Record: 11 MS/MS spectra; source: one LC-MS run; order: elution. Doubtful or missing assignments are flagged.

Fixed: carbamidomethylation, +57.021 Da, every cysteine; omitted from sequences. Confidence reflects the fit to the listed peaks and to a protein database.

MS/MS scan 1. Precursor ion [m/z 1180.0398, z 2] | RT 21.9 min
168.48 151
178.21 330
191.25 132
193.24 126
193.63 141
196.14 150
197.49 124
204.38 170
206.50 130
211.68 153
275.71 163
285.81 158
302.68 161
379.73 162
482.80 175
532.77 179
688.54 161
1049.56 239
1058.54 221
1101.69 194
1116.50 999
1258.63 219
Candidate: none found

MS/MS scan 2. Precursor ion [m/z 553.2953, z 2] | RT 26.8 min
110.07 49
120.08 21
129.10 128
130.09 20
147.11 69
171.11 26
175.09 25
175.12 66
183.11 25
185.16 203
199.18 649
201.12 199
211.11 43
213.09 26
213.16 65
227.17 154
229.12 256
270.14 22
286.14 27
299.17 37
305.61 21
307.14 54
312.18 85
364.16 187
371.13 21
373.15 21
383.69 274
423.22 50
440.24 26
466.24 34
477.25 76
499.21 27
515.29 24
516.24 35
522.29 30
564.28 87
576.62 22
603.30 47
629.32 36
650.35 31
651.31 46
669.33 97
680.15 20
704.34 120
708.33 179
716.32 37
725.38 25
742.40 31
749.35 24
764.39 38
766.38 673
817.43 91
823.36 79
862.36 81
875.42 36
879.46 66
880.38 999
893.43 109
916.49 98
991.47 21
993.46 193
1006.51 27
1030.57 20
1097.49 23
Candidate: VIENGAVFEK
Confidence: very likely
Alternative assignments: none in contention
Molecular formula: C50H80N12O16 | Theoretical neutral mass: 1104.5815 Da | Bonds covered: 7 of 9 | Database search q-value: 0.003
Fragment annotation: 147.11 (y1 +K), 423.22 (y3 +FE), 522.29 (y4 +V), 650.35 (y6 +GA), 764.39 (y7 +N), 893.43 (y8 +E), 1006.51 (y9 +I), 213.16 (b2 +VI), 129.10 (y1-H2O), 130.09 (y1-NH3), 875.42 (y8-H2O), 185.16 (a2), 120.08 (immonium F)
Likely co-fragmented peptide: LLGDGSSLGCK (2+, m/z 553.78): 227.17 (b2), 307.14 (y2), 364.16 (y3), 477.25 (y4), 564.28 (y5), 651.31 (y6), 708.33 (y7), 823.36 (y8), 880.38 (y9), 993.46 (y10)

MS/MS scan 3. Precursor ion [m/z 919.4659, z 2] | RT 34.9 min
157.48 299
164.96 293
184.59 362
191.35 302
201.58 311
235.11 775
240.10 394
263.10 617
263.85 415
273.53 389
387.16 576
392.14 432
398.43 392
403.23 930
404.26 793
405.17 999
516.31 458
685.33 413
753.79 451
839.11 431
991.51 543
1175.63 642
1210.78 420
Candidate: DFELSAAISANTVDTRK
Confidence: likely
Alternative assignments: none in contention
Fragment annotation: 404.26 (y3 +TRK), 991.51 (y9), 1175.63 (y11 +AI), 263.10 (b2 +DF), 392.14 (b3 +E), 235.11 (a2)

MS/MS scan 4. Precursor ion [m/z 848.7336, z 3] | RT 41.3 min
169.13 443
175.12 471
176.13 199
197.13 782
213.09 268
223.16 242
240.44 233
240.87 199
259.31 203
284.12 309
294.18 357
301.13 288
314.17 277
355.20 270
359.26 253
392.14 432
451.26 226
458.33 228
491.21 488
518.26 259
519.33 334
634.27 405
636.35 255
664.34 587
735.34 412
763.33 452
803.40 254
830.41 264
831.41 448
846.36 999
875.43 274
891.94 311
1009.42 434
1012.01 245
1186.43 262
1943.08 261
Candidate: not identified

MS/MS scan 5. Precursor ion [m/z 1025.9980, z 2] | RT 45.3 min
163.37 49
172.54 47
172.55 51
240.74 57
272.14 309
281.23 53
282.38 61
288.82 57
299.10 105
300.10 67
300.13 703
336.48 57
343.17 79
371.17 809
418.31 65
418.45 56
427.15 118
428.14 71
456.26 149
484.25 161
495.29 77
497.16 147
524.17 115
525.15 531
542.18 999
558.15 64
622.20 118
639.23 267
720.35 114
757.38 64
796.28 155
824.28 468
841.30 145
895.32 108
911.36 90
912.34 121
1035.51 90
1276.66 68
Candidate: none found

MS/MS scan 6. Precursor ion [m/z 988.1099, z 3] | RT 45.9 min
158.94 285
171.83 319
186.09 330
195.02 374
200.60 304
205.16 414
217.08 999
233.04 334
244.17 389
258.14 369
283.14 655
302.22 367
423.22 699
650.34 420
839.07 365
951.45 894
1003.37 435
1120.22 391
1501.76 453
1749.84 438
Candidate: TDYFGM[Oxidation]GHNILGQGFDEIDWAGVFEK
Confidence: toss-up
Alternative assignments: none in contention
Fragment annotation: 423.22 (y3 +FEK), 650.34 (y6 +AGV), 951.45 (y8 +DW), 217.08 (b2 +TD), 258.14 (y2-H2O)

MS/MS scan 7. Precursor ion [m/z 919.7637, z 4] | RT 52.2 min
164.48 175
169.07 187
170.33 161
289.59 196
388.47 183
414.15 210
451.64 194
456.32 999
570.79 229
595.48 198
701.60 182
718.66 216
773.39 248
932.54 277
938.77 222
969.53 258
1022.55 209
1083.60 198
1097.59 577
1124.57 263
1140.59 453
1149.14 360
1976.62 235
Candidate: KLPGENSTEALIEYIKPVISLVIAGAGNDVQPLVK
Confidence: toss-up
Alternative assignments: none in contention
Fragment annotation: 456.32 (y4), 969.53 (y9), 1097.59 (y11 +GA), 1140.59 (b11), 570.79 (b11^2), 773.39 (b14^2 +IEY), 1022.55 (y10-H2O), 1083.60 (b20-NH3^2)

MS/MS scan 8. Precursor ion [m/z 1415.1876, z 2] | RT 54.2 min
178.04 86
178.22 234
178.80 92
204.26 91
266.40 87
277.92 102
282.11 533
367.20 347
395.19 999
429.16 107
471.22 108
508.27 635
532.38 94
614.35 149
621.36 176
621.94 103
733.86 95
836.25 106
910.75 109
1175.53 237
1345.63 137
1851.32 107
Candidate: no confident match

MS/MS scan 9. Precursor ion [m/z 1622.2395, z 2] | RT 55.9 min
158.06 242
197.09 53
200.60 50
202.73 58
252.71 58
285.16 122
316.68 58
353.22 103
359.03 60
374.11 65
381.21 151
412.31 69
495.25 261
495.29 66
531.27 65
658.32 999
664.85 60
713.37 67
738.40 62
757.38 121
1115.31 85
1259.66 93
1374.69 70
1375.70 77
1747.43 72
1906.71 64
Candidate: no confident match

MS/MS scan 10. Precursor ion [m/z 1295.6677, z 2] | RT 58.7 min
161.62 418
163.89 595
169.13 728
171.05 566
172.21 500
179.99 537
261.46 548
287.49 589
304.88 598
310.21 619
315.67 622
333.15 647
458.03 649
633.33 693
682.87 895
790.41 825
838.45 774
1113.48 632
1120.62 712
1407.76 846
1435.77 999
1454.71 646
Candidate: none found

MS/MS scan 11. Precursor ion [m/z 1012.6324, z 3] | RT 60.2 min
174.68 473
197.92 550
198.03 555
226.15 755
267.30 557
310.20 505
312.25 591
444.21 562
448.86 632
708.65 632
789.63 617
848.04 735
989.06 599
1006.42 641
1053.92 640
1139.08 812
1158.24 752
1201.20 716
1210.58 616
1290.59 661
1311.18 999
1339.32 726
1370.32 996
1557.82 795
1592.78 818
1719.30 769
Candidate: unidentified

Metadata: Source species: Flavobacterium johnsoniae UW101. Experimental condition: strain: UW101; material: soluble fraction; extract: SDS-PAGE gel bands, trypsin digest. Protease for the digest: trypsin. Run on Orbitrap Fusion Lumos.